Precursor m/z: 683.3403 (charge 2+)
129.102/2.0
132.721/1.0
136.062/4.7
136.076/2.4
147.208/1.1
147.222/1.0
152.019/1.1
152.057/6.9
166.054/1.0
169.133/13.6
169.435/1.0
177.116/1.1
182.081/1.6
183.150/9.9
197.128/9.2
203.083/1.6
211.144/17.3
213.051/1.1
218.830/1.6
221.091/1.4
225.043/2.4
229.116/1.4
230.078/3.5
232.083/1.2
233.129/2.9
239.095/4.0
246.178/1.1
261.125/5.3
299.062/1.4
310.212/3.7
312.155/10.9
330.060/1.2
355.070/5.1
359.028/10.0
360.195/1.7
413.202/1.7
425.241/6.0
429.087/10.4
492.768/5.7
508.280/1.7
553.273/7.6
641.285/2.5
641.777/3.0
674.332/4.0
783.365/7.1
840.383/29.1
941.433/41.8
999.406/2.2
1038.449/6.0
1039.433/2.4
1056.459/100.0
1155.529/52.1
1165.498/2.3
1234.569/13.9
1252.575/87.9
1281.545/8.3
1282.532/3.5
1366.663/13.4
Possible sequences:
- LPVDTGTENRTY [0.99]
Mods: none
Calculated mass: 1364.6572 Da
Error: +6.5 ppm
Matched intensity: 78%
Bond coverage: 8 of 11
Order not shown by the fragments: T7-E8, N9-T11
What each peak is: Imm-Y (136.076), int. PV-CO (169.133), y1 (182.081), a2 (183.150), int. PV (197.128), b2 (211.144), b3 (310.212), int. PVD (312.155), int. PVDT (413.202), b4 (425.241), b5-H2O (508.280), y4 (553.273), prec-H2O++ (674.332), y6 (783.365), y7 (840.383), y8 (941.433), y9-H2O (1038.449), y9-NH3 (1039.433), y9 (1056.459), y10 (1155.529), y11-H2O (1234.569), y11 (1252.575)

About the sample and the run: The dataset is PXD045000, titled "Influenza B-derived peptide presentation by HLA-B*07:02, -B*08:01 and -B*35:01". Sample source (organism): Homo sapiens. Sample details: strain: C1R.B*35:01; material: B-lymphoblastoid cells; genotype: transfected with HLA-B*35:01; treatment: uninfected; extract: HLA class I peptides immunopurified with W6/32 antibody; fraction: pool 1. Take into account that no protease digestion was applied to these peptides. Mass spectrometer: Q Exactive.